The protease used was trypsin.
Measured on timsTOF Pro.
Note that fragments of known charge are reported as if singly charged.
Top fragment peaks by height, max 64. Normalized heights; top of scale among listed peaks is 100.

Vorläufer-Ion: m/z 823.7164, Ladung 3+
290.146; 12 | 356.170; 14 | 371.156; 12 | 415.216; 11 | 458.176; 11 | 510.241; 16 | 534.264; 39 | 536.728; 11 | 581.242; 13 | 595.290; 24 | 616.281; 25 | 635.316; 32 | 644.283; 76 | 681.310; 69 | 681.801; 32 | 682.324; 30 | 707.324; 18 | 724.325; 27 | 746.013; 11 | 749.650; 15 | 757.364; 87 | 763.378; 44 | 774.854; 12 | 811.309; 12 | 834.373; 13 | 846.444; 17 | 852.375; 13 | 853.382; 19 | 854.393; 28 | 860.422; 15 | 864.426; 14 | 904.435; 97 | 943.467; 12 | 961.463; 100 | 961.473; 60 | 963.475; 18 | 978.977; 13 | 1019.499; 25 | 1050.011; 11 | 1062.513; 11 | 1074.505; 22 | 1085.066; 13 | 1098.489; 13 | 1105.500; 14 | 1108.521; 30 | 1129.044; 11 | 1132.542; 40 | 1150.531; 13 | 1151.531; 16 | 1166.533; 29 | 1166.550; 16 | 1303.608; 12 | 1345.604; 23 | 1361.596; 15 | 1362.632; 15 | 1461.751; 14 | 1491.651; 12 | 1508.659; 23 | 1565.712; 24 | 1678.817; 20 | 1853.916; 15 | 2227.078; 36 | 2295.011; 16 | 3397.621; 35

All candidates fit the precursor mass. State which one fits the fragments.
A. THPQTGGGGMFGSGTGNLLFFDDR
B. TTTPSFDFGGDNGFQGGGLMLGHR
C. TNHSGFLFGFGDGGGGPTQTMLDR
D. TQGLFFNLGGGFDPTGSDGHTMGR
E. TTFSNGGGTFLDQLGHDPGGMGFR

Selected: C, TNHSGFLFGFGDGGGGPTQTMLDR. How many b and y ions match? 2 for A, 2 for B, 18 for C, 2 for D and 2 for E.

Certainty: 0.99
Identified fragments: 961.463 b9, 904.435 b8, 757.364 b7, 644.283 b6, 681.310 y14(2+), 961.473 y8, 763.378 y6, 1132.542 y11, 534.264 y4, 635.316 y5, 1108.521 b10, 616.281 a6, 595.290 y12(2+), 1565.712 y16, 1508.659 b16, 2295.011 b23, 1361.596 y14, 864.426 y7, 943.467 y8-H2O, 1491.651 b16-NH3, 290.146 y2, 774.854 y16-NH3(2+)